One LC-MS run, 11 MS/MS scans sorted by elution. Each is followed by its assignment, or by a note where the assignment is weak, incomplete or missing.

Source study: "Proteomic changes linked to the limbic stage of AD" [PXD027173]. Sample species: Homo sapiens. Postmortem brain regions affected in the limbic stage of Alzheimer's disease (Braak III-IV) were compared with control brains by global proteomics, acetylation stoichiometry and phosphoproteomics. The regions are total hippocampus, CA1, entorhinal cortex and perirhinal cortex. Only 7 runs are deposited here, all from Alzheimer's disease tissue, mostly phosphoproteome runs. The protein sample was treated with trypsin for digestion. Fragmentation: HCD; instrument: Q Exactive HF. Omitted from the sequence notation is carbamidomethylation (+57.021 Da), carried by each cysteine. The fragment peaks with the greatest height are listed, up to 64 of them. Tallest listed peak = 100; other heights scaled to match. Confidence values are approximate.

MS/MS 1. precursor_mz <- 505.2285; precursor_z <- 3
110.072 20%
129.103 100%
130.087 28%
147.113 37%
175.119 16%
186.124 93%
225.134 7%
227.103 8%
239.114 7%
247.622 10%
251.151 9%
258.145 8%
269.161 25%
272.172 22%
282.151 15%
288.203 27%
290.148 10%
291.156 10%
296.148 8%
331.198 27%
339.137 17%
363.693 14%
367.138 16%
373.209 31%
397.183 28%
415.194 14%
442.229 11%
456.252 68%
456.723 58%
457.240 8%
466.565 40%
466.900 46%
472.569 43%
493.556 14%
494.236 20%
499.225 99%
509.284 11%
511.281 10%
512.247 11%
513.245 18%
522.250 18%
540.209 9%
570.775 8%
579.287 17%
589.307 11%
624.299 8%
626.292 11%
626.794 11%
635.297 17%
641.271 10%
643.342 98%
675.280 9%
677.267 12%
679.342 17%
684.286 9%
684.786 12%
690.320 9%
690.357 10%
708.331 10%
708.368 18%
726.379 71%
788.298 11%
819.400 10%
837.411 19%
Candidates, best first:
  EERPPVEHS[+79.9663]PEK: confident
Modified residues: phosphorylation on S9 | Matched intensity: 45% | Stretches of unproven order: E1-R3, P5-V6, P10-E11
Fragment annotation: 147.113 is y1+ | 373.209 is y3+ | 540.209 is y4+ | 677.267 is y5+ | 339.137 is y5++ | 415.194 is b3+ | 512.247 is b4+ | 708.368 is b6+ | 837.411 is b7+ | 684.286 is b11++ | 129.103 is y1-H2O+ | 130.087 is y1-NH3+ | 258.145 is y2-H2O+ | 442.229 is y4-H3PO4+ | 579.287 is y5-H3PO4+ | 290.148 is y5-H3PO4++ | 708.331 is y6-H3PO4+ | 788.298 is y6-H2O+ | 397.183 is b3-H2O+ | 494.236 is b4-H2O+ | 247.622 is b4-H2O++ | 296.148 is b5-H2O++ | 690.357 is b6-H2O+ | 819.400 is b7-H2O+ | 522.250 is b9-H3PO4++ | 570.775 is b10-H3PO4++ | 635.297 is b11-H3PO4++ | 675.280 is b11-H2O++ | 472.569 is precursor-H3PO4+++ | 499.225 is precursor-H2O+++ | 110.072 is Imm-H | 684.786 is b11++ M+1

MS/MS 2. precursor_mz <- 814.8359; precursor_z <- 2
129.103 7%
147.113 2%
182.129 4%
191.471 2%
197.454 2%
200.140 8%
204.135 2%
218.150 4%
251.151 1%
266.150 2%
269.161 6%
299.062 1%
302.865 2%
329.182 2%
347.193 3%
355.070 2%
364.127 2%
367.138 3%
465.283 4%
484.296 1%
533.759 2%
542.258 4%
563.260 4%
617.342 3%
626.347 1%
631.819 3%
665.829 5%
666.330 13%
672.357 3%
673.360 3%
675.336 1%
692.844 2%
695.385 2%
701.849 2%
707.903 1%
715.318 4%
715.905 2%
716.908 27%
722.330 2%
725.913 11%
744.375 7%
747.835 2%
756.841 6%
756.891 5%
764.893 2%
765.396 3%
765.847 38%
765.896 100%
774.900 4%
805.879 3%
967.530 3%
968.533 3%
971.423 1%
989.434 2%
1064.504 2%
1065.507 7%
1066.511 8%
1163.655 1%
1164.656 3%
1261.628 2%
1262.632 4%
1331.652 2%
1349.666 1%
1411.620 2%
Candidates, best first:
  SPASSFSHSTPS[+79.9663]GN[+0.9840]GK: doubtful
Fragment annotation: 147.113 is y1+ | 204.135 is y2+ | 989.434 is b10+ | 129.103 is y1-H2O+ | 542.258 is y6-H3PO4+ | 722.330 is y15-H3PO4++ | 971.423 is b10-H2O+ | 765.847 is precursor-H3PO4++

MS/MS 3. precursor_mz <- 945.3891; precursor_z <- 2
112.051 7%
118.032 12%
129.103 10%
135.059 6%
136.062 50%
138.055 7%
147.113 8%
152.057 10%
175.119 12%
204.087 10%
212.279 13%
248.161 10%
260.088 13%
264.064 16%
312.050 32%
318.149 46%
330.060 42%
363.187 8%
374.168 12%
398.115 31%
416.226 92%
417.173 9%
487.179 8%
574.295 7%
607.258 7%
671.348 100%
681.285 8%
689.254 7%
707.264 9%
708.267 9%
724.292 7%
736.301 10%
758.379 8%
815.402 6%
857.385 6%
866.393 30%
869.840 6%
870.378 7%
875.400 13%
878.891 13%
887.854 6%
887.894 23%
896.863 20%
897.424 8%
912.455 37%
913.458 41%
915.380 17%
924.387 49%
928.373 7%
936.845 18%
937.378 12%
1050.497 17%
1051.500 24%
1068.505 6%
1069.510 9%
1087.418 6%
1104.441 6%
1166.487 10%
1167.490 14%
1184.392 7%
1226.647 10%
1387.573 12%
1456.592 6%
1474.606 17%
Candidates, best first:
  SGDRSGYSS[+79.9663]PGSPGTPGSR at M+1: leaning
  SGDRSGYS[+79.9663]SPGSPGTPGSR at M+1: doubtful
Too few site-determining ions to place the modification firmly.
Fragment annotation for the leading candidate: 175.119 is y1+ | 416.226 is y4+ | 574.295 is y6+ | 671.348 is y7+ | 758.379 is y8+ | 815.402 is y9+ | 912.455 is y10+ | 1166.487 is y12+ | 260.088 is b3+ | 1068.505 is y12-H3PO4+ | 913.458 is y10+ M+1 | 1069.510 is y12-H3PO4+ M+1 | 1167.490 is y12+ M+1

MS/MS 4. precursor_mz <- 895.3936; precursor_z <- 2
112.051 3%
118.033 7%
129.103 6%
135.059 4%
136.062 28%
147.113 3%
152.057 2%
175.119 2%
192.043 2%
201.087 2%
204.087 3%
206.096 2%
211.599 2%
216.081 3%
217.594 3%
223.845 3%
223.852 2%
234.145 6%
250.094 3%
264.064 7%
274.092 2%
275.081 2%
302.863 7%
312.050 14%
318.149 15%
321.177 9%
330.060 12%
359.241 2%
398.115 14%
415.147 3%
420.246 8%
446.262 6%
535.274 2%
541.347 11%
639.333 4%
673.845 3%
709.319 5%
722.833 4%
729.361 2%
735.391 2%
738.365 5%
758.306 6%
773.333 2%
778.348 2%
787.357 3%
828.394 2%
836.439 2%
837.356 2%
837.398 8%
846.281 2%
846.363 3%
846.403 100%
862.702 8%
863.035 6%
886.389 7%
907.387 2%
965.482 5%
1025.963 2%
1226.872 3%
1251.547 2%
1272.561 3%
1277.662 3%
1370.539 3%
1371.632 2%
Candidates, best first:
  SEES[+79.9663]PSKETSLDVSSK: confident
Modified residues: phosphorylation on S4 | Matched intensity: 46% | Stretches of unproven order: S1-E2, P5-K7, S10-L11
Fragment annotation: 147.113 is y1+ | 234.145 is y2+ | 321.177 is y3+ | 420.246 is y4+ | 535.274 is y5+ | 735.391 is y7+ | 836.439 is y8+ | 965.482 is y9+ | 1277.662 is y12+ | 639.333 is y12++ | 722.833 is y13++ | 787.357 is y14++ | 1370.539 is b12+ | 129.103 is y1-H2O+ | 673.845 is y13-H3PO4++ | 738.365 is y14-H3PO4++ | 778.348 is y14-H2O++ | 415.147 is b4-H3PO4+ | 1272.561 is b12-H3PO4+ | 1371.632 is b13-H3PO4+ | 846.403 is precursor-H3PO4++ | 886.389 is precursor-H2O++

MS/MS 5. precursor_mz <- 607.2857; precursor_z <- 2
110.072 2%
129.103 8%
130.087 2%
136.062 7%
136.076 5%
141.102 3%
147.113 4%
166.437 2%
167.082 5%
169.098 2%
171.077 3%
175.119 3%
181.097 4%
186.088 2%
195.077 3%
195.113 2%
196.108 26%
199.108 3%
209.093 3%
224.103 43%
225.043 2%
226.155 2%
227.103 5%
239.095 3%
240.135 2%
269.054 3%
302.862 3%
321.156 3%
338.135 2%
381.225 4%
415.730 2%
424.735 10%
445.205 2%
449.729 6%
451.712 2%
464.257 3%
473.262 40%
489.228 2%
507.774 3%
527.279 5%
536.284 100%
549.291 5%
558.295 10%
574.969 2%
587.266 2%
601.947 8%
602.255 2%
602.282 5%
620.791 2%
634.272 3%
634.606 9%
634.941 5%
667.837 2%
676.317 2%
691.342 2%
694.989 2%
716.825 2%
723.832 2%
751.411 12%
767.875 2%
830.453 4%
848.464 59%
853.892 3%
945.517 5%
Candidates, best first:
  TS[+79.9663]PPPTTAPHK: fairly confident
Modified residues: phosphorylation on S2 | Matched intensity: 59% | Stretches of unproven order: T1-S2, P5-A8, P9-H10
Fragment annotation: 147.113 is y1+ | 381.225 is y3+ | 751.411 is y7+ | 848.464 is y8+ | 424.735 is y8++ | 945.517 is y9+ | 473.262 is y9++ | 269.054 is b2+ | 129.103 is y1-H2O+ | 130.087 is y1-NH3+ | 536.284 is y5-NH3+ | 830.453 is y8-H2O+ | 415.730 is y8-H2O++ | 464.257 is y9-H2O++ | 507.774 is y10-H3PO4++ | 171.077 is b2-H3PO4+ | 558.295 is precursor-H3PO4++ | 141.102 is int AP-CO | 169.098 is int AP | 181.097 is int PT-H2O | 195.113 is int PP | 199.108 is int PT | 110.072 is Imm-H

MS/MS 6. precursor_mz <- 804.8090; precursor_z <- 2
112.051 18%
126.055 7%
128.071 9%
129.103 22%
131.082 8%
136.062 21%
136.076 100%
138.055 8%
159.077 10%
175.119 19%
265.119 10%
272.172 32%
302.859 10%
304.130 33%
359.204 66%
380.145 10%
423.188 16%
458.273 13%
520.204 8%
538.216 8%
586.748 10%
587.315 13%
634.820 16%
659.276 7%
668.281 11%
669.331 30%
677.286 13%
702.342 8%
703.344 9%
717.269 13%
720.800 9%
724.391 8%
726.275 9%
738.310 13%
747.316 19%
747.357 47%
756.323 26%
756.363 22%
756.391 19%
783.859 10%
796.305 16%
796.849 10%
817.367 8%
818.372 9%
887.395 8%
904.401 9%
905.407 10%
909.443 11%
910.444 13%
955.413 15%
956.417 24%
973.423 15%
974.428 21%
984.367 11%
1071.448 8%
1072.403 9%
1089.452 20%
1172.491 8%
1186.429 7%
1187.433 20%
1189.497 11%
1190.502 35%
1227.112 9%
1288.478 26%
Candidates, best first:
  ASYTDS[+79.9663]SDDEVSPR: leaning
  ASYTDSS[+79.9663]DDEVSPR: doubtful
Too few site-determining ions to place the modification firmly.
Fragment annotation for the leading candidate: 175.119 is y1+ | 272.172 is y2+ | 359.204 is y3+ | 458.273 is y4+ | 587.315 is y5+ | 702.342 is y6+ | 817.367 is y7+ | 904.401 is y8+ | 1186.429 is y10+ | 159.077 is b2+ | 423.188 is b4+ | 538.216 is b5+ | 973.423 is y9-H3PO4+ | 1189.497 is y11-H3PO4+ | 304.130 is b3-H2O+ | 520.204 is b5-H2O+ | 131.082 is a2+ | 380.145 is int YTD | 136.076 is Imm-Y | 818.372 is y7+ M+1 | 905.407 is y8+ M+1

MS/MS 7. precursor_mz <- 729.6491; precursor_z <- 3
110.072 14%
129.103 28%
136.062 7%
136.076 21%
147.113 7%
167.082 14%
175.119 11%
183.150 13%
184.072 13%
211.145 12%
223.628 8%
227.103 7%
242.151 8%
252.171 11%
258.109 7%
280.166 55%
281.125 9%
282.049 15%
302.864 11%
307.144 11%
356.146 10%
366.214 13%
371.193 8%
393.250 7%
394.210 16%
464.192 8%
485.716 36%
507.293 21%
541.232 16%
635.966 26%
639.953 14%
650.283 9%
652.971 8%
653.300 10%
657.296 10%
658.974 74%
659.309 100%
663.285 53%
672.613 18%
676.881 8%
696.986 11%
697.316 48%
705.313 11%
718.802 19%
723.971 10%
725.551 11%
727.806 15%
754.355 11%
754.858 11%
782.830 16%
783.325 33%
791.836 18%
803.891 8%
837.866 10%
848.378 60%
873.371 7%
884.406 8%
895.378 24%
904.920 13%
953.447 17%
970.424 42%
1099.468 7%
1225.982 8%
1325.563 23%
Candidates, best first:
  GGS[+79.9663]PIIQEPEEPSEHREES: confident
Modified residues: phosphorylation on S3 | Matched intensity: 49% | Stretches of unproven order: G1-S3, P9-E10, S13-E14, H15-S19
Fragment annotation: 657.296 is y5+ | 873.371 is y7+ | 970.424 is y8+ | 485.716 is y8++ | 1099.468 is y9+ | 1325.563 is y11+ | 663.285 is y11++ | 727.806 is y12++ | 791.836 is y13++ | 848.378 is y14++ | 904.920 is y15++ | 953.447 is y16++ | 635.966 is y16+++ | 282.049 is b3+ | 541.232 is y9-H2O++ | 718.802 is y12-H2O++ | 782.830 is y13-H2O++ | 783.325 is y13-NH3++ | 184.072 is b3-H3PO4+ | 281.125 is b4-H3PO4+ | 394.210 is b5-H3PO4+ | 507.293 is b6-H3PO4+ | 696.986 is precursor-H3PO4+++ | 723.971 is precursor-NH3+++ | 183.150 is int PI-CO | 211.145 is int PI | 227.103 is int EP | 242.151 is int IQ | 258.109 is int QE | 356.146 is int EPE | 371.193 is int IQE | 110.072 is Imm-H

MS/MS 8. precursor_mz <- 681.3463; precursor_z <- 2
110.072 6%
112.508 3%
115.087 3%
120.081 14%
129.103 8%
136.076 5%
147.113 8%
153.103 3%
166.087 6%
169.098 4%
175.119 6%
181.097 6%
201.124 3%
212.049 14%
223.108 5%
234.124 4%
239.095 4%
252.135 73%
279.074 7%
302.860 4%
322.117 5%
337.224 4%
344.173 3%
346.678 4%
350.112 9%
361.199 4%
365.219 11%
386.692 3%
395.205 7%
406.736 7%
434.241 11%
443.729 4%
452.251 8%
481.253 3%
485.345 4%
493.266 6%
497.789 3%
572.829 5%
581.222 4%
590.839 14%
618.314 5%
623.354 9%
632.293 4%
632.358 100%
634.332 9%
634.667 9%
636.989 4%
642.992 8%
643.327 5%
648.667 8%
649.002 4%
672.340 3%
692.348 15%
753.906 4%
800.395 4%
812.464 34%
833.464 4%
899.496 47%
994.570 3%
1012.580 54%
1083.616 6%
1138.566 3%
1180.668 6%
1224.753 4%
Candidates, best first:
  T[+79.9663]PALSPQRPLTT: confident
Modified residues: phosphorylation on T1 | Matched intensity: 62% | Stretches of unproven order: P6-T12
Fragment annotation: 812.464 is y7+ | 406.736 is y7++ | 899.496 is y8+ | 1012.580 is y9+ | 1083.616 is y10+ | 1180.668 is y11+ | 590.839 is y11++ | 279.074 is b2+ | 350.112 is b3+ | 994.570 is y9-H2O+ | 497.789 is y9-H2O++ | 181.097 is b2-H3PO4+ | 252.135 is b3-H3PO4+ | 365.219 is b4-H3PO4+ | 452.251 is b5-H3PO4+ | 833.464 is b8-H3PO4+ | 572.829 is b11-H3PO4++ | 322.117 is a3+ | 632.358 is precursor-H3PO4++ | 672.340 is precursor-H2O++ | 169.098 is int PA | 201.124 is int LS

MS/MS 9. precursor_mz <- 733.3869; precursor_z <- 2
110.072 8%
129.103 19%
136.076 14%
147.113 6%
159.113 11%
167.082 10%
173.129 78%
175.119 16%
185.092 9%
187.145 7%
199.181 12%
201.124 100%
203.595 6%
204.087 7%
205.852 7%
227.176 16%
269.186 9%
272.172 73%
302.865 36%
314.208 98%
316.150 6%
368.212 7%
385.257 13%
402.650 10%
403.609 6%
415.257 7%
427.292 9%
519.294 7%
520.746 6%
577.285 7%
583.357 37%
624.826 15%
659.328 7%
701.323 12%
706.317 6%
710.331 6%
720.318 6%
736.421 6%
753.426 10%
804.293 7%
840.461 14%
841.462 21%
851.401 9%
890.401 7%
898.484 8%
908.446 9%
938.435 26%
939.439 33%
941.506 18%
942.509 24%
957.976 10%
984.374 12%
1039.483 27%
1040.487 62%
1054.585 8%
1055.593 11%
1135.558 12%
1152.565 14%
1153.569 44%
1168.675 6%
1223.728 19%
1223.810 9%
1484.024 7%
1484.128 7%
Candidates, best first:
  SLILTSTS[+79.9663]PTLPR: leaning
  SLILTST[+79.9663]SPTLPR: doubtful
Too few site-determining ions to place the modification firmly.
Fragment annotation for the leading candidate: 175.119 is y1+ | 272.172 is y2+ | 385.257 is y3+ | 583.357 is y5+ | 851.401 is y7+ | 938.435 is y8+ | 1039.483 is y9+ | 1152.565 is y10+ | 201.124 is b2+ | 314.208 is b3+ | 427.292 is b4+ | 753.426 is y7-H3PO4+ | 840.461 is y8-H3PO4+ | 941.506 is y9-H3PO4+ | 1054.585 is y10-H3PO4+ | 173.129 is a2+ | 199.181 is int LI-CO | 227.176 is int LI | 415.257 is int ILTS

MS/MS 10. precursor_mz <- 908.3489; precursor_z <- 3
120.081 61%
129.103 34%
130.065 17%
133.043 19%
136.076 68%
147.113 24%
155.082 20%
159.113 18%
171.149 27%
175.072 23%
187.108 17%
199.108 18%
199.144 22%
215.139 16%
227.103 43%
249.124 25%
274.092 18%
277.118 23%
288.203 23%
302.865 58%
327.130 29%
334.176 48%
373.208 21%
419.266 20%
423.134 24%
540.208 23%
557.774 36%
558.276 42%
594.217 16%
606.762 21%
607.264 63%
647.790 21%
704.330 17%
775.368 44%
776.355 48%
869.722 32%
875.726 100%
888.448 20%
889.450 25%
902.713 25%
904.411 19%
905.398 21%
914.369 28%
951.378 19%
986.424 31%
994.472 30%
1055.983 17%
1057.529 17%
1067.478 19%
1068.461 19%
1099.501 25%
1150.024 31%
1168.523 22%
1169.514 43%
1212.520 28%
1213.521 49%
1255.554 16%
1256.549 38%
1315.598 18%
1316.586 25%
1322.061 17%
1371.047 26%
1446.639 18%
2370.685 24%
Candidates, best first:
  SSCSEYS[+79.9663]PSIESDPEGFEIS[+79.9663]PEK at M+2: tentative
  SSCS[+79.9663]EYSPSIESDPEGFEIS[+79.9663]PEK at M+2: doubtful
  SSCSEYSPS[+79.9663]IESDPEGFEIS[+79.9663]PEK at M+2: doubtful
  SSCSEYSPSIES[+79.9663]DPEGFEIS[+79.9663]PEK at M+2: doubtful
Too few site-determining ions to place the modification firmly.
Fragment annotation for the leading candidate: 147.113 is y1+ | 373.208 is y3+ | 187.108 is y3++ | 540.208 is y4+ | 986.424 is y8+ | 1212.520 is y10+ | 606.762 is y10++ | 175.072 is b2+ | 129.103 is y1-H2O+ | 888.448 is y8-H3PO4+ | 557.774 is y10-H3PO4++ | 120.081 is Imm-F | 133.043 is Imm-C(cam) | 136.076 is Imm-Y | 558.276 is y10-H3PO4++ M+1 | 607.264 is y10++ M+1 | 889.450 is y8-H3PO4+ M+1 | 1213.521 is y10+ M+1

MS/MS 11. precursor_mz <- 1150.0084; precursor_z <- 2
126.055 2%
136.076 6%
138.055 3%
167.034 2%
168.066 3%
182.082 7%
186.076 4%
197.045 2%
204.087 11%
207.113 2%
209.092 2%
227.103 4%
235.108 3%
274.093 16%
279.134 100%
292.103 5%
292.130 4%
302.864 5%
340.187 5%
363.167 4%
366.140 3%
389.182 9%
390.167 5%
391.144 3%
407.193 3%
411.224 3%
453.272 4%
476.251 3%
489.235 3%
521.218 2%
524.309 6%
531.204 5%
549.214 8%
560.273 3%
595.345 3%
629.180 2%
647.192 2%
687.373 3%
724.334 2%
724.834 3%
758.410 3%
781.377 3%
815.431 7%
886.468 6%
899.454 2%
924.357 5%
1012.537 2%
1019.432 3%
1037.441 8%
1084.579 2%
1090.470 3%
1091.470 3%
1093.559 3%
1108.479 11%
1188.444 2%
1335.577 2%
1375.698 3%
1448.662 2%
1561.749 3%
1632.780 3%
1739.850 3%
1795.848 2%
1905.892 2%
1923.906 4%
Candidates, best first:
  TFCGT[+79.9663]PDYIAPEIIAYQPY: leaning
  T[+79.9663]FCGTPDYIAPEIIAYQPY: doubtful
Too few site-determining ions to place the modification firmly.
Fragment annotation for the leading candidate: 182.082 is y1+ | 279.134 is y2+ | 407.193 is y3+ | 1093.559 is y9+ | 647.192 is b5+ | 389.182 is y3-H2O+ | 390.167 is y3-NH3+ | 391.144 is b3-H2O+ | 549.214 is b5-H3PO4+ | 629.180 is b5-H2O+ | 924.357 is b8-H3PO4+ | 1037.441 is b9-H3PO4+ | 1108.479 is b10-H3PO4+ | 1188.444 is b10-H2O+ | 207.113 is int AY-CO | 209.092 is int PE-H2O | 227.103 is int PE | 235.108 is int AY | 292.130 is int YQ | 340.187 is int PEI | 363.167 is int AYQ | 411.224 is int IAPE | 453.272 is int PEII | 476.251 is int IAYQ | 489.235 is int PDYI | 524.309 is int PEIIA | 560.273 is int PDYIA | 687.373 is int PEIIAY | 136.076 is Imm-Y